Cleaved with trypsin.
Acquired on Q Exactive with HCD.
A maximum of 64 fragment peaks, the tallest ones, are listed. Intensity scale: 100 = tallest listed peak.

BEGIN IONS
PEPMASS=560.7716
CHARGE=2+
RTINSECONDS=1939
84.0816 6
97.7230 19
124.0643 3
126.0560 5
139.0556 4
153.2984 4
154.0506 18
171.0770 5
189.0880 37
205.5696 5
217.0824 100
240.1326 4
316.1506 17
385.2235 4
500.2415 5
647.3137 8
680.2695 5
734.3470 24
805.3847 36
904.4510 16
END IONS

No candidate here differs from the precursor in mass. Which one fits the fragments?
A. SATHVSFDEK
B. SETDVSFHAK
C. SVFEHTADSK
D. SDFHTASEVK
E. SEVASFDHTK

Answer: E, SEVASFDHTK. How many b and y ions match? 0 for A, 2 for B, 0 for C, 0 for D and 8 for E.

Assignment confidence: very high, 99%
Marked peaks:
- imm K-NH3, 84.0816
- a2, 189.0880
- b2, 217.0824
- b3, 316.1506
- y3, 385.2235
- y4, 500.2415
- y5, 647.3137
- y6, 734.3470
- y7, 805.3847
- y8, 904.4510